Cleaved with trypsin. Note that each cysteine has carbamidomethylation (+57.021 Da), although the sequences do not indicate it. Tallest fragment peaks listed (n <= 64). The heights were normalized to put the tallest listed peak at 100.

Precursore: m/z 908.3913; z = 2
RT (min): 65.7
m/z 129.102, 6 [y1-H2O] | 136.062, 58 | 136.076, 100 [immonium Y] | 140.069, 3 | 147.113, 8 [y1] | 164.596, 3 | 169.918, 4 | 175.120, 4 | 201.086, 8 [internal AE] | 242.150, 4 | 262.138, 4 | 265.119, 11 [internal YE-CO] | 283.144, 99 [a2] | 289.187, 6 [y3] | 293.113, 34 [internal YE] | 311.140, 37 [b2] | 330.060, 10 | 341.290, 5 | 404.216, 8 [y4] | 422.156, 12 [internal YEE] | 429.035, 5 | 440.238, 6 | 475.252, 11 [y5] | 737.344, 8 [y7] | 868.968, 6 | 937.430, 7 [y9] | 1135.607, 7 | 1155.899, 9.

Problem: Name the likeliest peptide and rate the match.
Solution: YFYEEFAEFDADAAK
Confidence in the match: 99%

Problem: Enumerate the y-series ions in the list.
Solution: y1, y3, y4, y5, y7 and y9.